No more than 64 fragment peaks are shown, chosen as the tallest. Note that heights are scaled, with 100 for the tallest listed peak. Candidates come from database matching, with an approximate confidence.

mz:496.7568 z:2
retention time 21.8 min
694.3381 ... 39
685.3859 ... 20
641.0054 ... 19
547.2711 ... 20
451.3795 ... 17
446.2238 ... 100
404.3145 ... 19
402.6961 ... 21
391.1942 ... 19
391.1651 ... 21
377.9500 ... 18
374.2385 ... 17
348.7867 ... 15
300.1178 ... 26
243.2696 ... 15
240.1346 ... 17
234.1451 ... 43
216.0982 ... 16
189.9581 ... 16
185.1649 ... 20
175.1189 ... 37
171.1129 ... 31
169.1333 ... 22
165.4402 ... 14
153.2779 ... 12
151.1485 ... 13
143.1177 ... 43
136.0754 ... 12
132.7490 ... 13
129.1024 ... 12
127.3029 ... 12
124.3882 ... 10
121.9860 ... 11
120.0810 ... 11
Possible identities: {"VAQFTPDSK": "99%"}
Formula: C44H69N11O15
Theoretical neutral mass: 991.4975 Da
Mass error: +1.6 ppm
Matched intensity: 46%
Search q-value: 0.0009
Protein: PQQ-dependent catabolism-associated beta-propeller protein (THSYN_32720, A0A2K8UJE4)
Position in protein: 191-199
Organism: Candidatus Thiodictyon
Measured neutral mass: 991.499 Da
Interpreted peaks: 120.08 -> imm(F), 129.10 -> y1-H2O, 143.12 -> a2, 171.11 -> b2, 234.15 -> y2, 300.12 -> internal PDS, 402.70 -> y7-H2O^2+, 446.22 -> y4, 547.27 -> y5, 694.34 -> y6

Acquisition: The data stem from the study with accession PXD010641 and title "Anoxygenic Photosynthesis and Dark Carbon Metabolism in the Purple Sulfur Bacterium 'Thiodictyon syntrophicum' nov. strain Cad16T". The sample originates from Candidatus Thiodictyon syntrophicum str. Cad16. Sample details: strain: Cad16T; genome: GCA_002813775.1; material: cells from in situ dialysis bag culture; medium: autotrophic Pfennig's medium II; setting: Lake Cadagno chemocline, in situ. The peptides result from digestion with trypsin. Instrument: Q Exactive (fragmentation by HCD).